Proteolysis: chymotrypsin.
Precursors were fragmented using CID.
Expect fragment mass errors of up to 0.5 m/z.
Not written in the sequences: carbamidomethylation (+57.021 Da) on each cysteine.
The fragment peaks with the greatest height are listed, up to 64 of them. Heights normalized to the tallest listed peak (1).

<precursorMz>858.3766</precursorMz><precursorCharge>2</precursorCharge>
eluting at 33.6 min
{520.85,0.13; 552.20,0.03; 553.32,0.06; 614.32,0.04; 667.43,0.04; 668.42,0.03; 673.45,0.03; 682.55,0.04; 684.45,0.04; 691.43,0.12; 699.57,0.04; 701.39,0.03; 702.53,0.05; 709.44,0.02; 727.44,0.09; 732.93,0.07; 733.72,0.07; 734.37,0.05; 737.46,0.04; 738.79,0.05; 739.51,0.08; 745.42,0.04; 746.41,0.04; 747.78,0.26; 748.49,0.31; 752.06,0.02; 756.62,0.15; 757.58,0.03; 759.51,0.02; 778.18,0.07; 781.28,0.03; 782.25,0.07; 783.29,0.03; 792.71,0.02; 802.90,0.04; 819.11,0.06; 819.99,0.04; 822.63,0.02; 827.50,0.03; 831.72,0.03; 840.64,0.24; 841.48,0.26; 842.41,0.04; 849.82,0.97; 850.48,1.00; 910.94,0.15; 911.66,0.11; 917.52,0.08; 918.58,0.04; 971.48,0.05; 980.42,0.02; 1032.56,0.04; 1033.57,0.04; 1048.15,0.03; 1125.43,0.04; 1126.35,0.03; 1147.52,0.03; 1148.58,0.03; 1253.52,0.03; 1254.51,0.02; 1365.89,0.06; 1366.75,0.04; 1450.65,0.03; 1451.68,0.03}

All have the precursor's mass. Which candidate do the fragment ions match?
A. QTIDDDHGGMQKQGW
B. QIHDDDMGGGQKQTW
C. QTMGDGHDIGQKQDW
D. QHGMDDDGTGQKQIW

Answer: D

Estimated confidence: 0.99
Assigned peaks: parent-H2O++ at 849.82; b14++ at 756.62; y8 at 917.52; b7-NH3 at 782.25; y5 at 702.53; y8 13C at 918.58; y9 at 1032.56; b11-NH3 at 1125.43; b7-H2O at 781.28; y10 at 1147.52; b11-NH3 13C at 1126.35; b7-NH3 13C at 783.29; y13 at 1450.65; y13 13C at 1451.68; b5-NH3 at 552.20; y10 13C at 1148.58; b12-NH3 at 1253.52; y6 at 759.51; b12-NH3 13C at 1254.51